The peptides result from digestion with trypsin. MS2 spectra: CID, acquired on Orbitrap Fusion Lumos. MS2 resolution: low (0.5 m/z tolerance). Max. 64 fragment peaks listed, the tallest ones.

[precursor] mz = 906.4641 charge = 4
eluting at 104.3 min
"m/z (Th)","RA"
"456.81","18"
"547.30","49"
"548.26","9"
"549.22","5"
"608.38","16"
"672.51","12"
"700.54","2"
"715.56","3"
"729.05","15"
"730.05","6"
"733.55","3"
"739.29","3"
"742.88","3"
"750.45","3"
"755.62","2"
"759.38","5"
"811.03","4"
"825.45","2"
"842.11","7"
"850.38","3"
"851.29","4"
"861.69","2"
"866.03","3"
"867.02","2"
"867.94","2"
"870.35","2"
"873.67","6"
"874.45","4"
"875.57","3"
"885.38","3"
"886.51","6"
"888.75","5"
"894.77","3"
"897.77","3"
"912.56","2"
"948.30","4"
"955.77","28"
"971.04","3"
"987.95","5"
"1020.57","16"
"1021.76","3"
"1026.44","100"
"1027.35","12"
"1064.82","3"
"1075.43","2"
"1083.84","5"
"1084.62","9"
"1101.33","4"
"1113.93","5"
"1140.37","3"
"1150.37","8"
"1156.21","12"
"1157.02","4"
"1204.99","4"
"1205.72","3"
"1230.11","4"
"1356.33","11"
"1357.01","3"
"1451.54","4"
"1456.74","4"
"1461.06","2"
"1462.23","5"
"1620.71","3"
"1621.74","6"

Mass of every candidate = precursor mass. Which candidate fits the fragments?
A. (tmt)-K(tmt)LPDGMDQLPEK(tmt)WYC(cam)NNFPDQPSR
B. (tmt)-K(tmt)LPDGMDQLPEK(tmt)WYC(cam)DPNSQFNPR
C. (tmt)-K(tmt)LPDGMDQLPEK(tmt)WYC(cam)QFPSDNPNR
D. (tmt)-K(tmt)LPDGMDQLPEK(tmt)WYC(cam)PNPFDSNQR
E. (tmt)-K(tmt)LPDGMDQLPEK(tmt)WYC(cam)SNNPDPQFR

The answer is E. b and y ions with a match: 21 for A, 22 for B, 21 for C, 20 for D and 27 for E.

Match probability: 99%
Fragment ions:
| m/z | ion |
|---|---|
| 456.81 | b4²⁺ |
| 547.30 | y4 |
| 548.26 | y4+i |
| 608.38 | b7²⁺ |
| 672.51 | b8²⁺ or a2 |
| 700.54 | b2 |
| 729.05 | b9²⁺ |
| 759.38 | y6 |
| 873.67 | y7 |
| 894.77 | b4-H2O |
| 912.56 | b4 |
| 955.77 | b18³⁺ |
| 971.04 | y13²⁺ |
| 1020.57 | b12²⁺ or b20-H2O³⁺ |
| 1026.44 | b20³⁺ |
| 1113.93 | b13²⁺ |
| 1356.33 | y20²⁺ |
| 1462.23 | y22²⁺ |